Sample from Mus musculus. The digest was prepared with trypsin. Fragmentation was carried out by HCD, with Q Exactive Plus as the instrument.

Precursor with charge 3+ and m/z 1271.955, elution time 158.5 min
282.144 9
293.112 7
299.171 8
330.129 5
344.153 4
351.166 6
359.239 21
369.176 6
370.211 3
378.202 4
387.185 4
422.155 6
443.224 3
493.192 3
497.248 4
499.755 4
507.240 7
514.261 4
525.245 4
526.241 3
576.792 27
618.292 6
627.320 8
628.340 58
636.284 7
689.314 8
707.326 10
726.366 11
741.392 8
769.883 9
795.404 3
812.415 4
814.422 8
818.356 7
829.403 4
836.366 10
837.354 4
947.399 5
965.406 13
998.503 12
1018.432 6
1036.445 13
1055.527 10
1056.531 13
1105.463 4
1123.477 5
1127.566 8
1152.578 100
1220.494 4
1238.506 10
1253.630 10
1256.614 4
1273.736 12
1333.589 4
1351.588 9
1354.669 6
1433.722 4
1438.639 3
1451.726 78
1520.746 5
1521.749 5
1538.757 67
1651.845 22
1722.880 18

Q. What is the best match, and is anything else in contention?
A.
1) TLYEEAEEASDISQQVANLAISPTTPGPSWPGDALR 0.99

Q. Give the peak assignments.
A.
1152.58 → y11
1451.73 → y14
1538.76 → y15
628.34 → y6
576.79 → y11 2+
1651.85 → y16
359.24 → y3
1722.88 → y17
1036.45 → b9
965.41 → b8
1056.53 → y10 13C
998.50 → y9
726.37 → y14 2+
836.37 → b7
1055.53 → y10
707.33 → b6
1238.51 → b11
1253.63 → y12
769.88 → y15 2+
1351.59 → b12
627.32 → y12 2+
814.42 → y7
689.31 → b6-H2O
299.17 → int QVA
507.24 → b4
293.11 → int YE
636.28 → b5
818.36 → b7-H2O
1354.67 → y13
1018.43 → b9-H2O
422.16 → int YEE
947.40 → b8-H2O
1521.75 → y15-H2O 13C
330.13 → int EEA
1123.48 → b10
1520.75 → y15-H2O
387.19 → int ASDI
1220.49 → b11-H2O
344.15 → int SQQ
1333.59 → b12-H2O
378.20 → b3
525.25 → int PGPSW
1433.72 → y14-H2O
499.76 → y9 2+
1105.46 → b10-H2O
514.26 → y5-NH3
493.19 → int YEEA
443.22 → int SQQV
370.21 → int ANLA

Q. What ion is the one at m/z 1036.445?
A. At m/z 1036.445 the ion is b9, which denotes the first 9 residues (TLYEEAEEA), charge 1+.

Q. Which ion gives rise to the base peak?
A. mz=1152.578; ion=y11; description=the last 11 residues (PGPSWPGDALR), charge 1+